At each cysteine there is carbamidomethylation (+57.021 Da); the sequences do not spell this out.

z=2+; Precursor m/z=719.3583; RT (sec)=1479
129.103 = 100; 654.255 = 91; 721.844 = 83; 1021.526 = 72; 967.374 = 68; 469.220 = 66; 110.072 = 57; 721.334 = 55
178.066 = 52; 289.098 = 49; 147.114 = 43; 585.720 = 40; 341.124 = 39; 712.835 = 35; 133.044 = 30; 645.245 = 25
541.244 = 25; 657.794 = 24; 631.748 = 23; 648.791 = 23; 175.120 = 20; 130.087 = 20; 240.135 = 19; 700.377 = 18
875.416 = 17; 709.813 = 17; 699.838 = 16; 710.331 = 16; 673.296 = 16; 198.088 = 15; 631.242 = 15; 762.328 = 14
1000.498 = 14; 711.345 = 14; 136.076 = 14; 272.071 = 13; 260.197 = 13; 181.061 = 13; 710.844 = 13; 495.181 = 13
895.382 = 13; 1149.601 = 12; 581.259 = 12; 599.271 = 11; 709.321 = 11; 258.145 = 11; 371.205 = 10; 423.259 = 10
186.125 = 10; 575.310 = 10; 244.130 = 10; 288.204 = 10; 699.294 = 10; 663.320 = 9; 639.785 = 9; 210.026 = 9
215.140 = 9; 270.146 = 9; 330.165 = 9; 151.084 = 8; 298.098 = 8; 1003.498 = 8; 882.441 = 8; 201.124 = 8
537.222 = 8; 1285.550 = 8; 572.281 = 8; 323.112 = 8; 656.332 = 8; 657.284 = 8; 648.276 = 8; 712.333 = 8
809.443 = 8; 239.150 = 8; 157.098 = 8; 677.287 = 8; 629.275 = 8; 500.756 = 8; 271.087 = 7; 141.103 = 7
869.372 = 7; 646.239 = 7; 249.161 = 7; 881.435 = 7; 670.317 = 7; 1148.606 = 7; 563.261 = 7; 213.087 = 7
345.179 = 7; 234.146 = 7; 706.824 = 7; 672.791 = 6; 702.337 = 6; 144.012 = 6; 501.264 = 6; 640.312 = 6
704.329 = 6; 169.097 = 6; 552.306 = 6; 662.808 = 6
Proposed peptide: CQKPDEKEYLK (99%)
Elemental formula: C62H100N16O21S
Calculated mass: 1436.6970 Da
Bonds covered: 7 of 10
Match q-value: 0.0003
Protein's organism: Candida albicans
Peak annotations:
| m/z | ion |
|---|---|
| 129.103 | y1-H2O+ |
| 1021.526 | y8+ |
| 289.098 | b2+ |
| 147.114 | y1+ |
| 133.044 | a1+ |
| 130.087 | y1-NH3+ |
| 711.345 | prec-NH3++ isotope |
| 136.076 | Imm-Y |
| 272.071 | b2-NH3+ |
| 260.197 | y2+ |
| 710.844 | prec-NH3++ |
| 581.259 | b9-NH3++ |
| 423.259 | y3+ |
| 575.310 | y9++ |
| 809.443 | y6+ |
| 629.275 | b5+ |
| 271.087 | b2-H2O+ |
| 552.306 | y4+ |

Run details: The sample was sourced from Candida albicans. Peptides were generated by digestion with trypsin. Measured on LTQ Orbitrap Elite (HCD).